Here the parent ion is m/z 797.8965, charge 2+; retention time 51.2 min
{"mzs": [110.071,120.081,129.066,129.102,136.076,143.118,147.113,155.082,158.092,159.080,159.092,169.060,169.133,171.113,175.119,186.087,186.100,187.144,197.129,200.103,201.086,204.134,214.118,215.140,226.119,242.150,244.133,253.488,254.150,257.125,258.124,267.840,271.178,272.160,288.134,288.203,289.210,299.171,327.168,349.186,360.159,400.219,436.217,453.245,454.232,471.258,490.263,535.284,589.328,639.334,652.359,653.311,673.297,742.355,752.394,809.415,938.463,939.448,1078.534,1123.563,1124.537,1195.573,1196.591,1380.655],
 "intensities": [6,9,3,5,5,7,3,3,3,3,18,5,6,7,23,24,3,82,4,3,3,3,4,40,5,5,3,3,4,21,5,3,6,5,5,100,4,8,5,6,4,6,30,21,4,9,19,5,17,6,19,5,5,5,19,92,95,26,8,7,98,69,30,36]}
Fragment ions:
Y immonium 136.076
internal-LG-CO 143.118
y1-NH3 158.092
W immonium 159.092
internal-LG 171.113
y1 175.119
internal-GQ 186.087
a2 187.144
b2-H2O 197.129
internal-QA 200.103
b2 215.140
b3-H2O 254.150
internal-GQA 257.125
internal-AW 258.124
y2-NH3 271.178
b3 272.160
y2 288.203
internal-LGQ 299.171
b4 400.219
b5-H2O 453.245
b5-NH3 454.232
b5 471.258
y4 490.263
y5 589.328
y11-H2O^2+ 653.311
y6 752.394
y7 809.415
y8 938.463
y9 1124.537
y10 1195.573
y12 1380.655
Ranking:
1. TLGQAWQ(+0.98)GYVSDIR (0.99)
Formula: C71H107N19O23 | Calculated mass: 1593.7787 Da | Backbone bonds with an ion: 11 of 13 | Neutral mass: 1593.778 Da

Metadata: Sample source (organism): Homo sapiens. The spectra were recorded with HCD fragmentation.